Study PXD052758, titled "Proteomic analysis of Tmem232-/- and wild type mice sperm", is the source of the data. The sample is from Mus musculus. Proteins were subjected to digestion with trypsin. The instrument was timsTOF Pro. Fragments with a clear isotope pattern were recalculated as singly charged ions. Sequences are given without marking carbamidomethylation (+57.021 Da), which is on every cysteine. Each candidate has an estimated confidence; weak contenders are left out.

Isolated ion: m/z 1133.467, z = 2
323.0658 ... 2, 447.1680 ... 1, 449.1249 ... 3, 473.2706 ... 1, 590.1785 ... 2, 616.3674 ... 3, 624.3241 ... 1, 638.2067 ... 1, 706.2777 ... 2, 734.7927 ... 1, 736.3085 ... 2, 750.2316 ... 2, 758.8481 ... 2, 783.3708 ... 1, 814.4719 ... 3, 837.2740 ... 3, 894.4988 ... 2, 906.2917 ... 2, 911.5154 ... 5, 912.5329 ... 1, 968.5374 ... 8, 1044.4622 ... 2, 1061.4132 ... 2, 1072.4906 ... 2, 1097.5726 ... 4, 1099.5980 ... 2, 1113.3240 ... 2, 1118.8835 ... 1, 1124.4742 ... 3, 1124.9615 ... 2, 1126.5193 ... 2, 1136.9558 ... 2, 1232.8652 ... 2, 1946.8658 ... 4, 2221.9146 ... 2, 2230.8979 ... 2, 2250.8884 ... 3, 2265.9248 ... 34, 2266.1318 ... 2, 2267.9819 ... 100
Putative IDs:
1. CCQWDSCN(deam)GEGPPTDQLLK [leaning, 80%]
2. anything else [doubtful, 20%]
Peak assignments: 616.37: y_5; 814.47: y_7; 911.52: y_8; 968.54: y_9; 1097.57: y_10; 758.85: y_14^2+; 449.12: b_3; 750.23: b_5; 894.50: y_8-NH3; 2265.92: p